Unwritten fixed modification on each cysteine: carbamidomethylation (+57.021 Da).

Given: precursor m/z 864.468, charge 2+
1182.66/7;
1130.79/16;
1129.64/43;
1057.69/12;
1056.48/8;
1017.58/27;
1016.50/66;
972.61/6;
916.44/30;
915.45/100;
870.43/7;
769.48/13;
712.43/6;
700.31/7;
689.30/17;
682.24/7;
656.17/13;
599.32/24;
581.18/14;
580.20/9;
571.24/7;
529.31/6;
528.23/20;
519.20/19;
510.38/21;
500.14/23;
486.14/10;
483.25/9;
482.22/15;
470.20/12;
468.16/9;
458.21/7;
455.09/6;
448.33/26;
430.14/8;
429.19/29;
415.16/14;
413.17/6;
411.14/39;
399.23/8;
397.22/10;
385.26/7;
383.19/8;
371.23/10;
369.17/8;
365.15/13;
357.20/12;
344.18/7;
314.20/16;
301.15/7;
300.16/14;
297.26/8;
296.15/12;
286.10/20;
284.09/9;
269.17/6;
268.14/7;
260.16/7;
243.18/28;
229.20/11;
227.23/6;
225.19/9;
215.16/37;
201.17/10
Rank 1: ELADVALTPEGLAGMIK
Match confidence: high
Chemical formula: C76H130N18O25S
Source protein: Aspartyl/glutamyl-tRNA(Asn/Gln) amidotransferase subunit B (gatB, O30509)
Protein positions: 359-375
Interpreted peaks:
1182.66/7 = y12-18;
1130.79/16 = y11 M+1;
1129.64/43 = y11;
1057.69/12 = ?;
1056.48/8 = ?;
1017.58/27 = y10 M+1;
1016.50/66 = y10;
972.61/6 = ?;
916.44/30 = y9 M+1;
915.45/100 = y9;
870.43/7 = ?;
769.48/13 = ?;
712.43/6 = b7;
700.31/7 = ?;
689.30/17 = y7;
682.24/7 = ?;
656.17/13 = ?;
599.32/24 = b6;
581.18/14 = ?;
580.20/9 = ?;
571.24/7 = a6;
529.31/6 = b5 M+1;
528.23/20 = b5;
519.20/19 = y5;
510.38/21 = b5-18;
500.14/23 = ?;
486.14/10 = ?;
483.25/9 = ?;
482.22/15 = ?;
470.20/12 = ?;
468.16/9 = ?;
458.21/7 = y9^2+;
455.09/6 = ?;
448.33/26 = y4;
430.14/8 = b4 M+1;
429.19/29 = b4;
415.16/14 = ?;
413.17/6 = ?;
411.14/39 = b4-18;
399.23/8 = ?;
397.22/10 = ?;
385.26/7 = ?;
383.19/8 = ?;
371.23/10 = ?;
369.17/8 = ?;
365.15/13 = ?;
357.20/12 = ?;
344.18/7 = ?;
314.20/16 = b3;
301.15/7 = ?;
300.16/14 = ?;
297.26/8 = ?;
296.15/12 = b3-18;
286.10/20 = a3;
284.09/9 = ?;
269.17/6 = ?;
268.14/7 = ?;
260.16/7 = y2;
243.18/28 = b2 or y2-17;
229.20/11 = ?;
227.23/6 = ?;
225.19/9 = b2-18;
215.16/37 = a2;
201.17/10 = ?

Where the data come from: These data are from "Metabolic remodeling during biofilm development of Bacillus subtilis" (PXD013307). The sample comes from Bacillus subtilis subsp. subtilis NCIB 3610 = ATCC 6051 = DSM 10. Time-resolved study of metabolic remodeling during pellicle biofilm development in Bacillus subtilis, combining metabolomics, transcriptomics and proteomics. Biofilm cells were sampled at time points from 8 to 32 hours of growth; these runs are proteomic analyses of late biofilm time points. Recorded for this sample: strain: NCIB 3610; material: pellicle biofilm cells; time: 32 h. Digestion: trypsin. The data were collected using HCD fragmentation. Fragment masses are of low resolution, good to about 0.5 m/z.